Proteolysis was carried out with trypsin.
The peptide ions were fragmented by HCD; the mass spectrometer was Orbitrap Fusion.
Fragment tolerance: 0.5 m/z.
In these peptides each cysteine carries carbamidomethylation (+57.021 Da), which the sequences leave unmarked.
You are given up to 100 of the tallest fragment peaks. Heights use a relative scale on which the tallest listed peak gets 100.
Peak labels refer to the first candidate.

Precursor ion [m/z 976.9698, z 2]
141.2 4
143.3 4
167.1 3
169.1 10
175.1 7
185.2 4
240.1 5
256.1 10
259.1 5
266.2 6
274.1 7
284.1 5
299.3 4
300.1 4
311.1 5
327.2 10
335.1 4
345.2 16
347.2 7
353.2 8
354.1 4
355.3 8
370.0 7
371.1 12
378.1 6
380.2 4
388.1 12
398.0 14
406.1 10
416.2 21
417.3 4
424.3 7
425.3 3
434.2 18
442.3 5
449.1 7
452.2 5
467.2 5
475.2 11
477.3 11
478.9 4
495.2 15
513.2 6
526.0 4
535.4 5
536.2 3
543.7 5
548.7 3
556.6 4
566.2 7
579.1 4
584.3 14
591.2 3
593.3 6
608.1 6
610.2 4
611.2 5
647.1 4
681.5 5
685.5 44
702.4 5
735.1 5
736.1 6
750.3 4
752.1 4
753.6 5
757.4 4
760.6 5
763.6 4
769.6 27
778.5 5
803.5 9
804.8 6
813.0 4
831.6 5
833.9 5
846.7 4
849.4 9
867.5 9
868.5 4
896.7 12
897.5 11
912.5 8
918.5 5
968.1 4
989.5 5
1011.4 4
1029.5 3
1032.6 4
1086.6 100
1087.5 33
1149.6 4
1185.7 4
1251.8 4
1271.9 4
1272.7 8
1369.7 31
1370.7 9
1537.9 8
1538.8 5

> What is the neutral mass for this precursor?
Evaluating 2 × (m/z − 1.00728) gives 1951.925 Da.

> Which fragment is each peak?
143.3 -> b2, 175.1 -> y1, 327.2 -> b4-H2O, 345.2 -> b4, 347.2 -> y3, 416.2 -> b5, 417.3 -> b5 M+1, 475.2 -> y4, 495.2 -> b6-H2O or y10 2+, 513.2 -> b6, 566.2 -> b7-H2O, 584.3 -> b7, 593.3 -> y12 2+, 685.5 -> y14 2+, 702.4 -> y7, 750.3 -> b9-H2O, 769.6 -> y16 2+, 803.5 -> y8, 849.4 -> b10-H2O, 867.5 -> b10, 868.5 -> b10 M+1, 918.5 -> y9, 968.1 -> prec-H2O 2+, 989.5 -> y10, 1086.6 -> y11, 1087.5 -> y11 M+1, 1185.7 -> y12, 1272.7 -> y13, 1369.7 -> y14, 1370.7 -> y14 M+1, 1537.9 -> y16, 1538.8 -> y16 M+1

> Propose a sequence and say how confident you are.
- AASDAPAPSVPADTGAVQGDR - 99%

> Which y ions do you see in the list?
y1, y3, y4, y7, y8, y9, y10, y11, y12, y13, y14 and y16.

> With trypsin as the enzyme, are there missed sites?
No site was missed.

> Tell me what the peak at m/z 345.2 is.
Ion: b4. m/z: 345.2. Corresponds to the first 4 residues (AASD), charge 1+.

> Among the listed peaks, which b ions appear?
b2, b4, b5, b6, b7 and b10.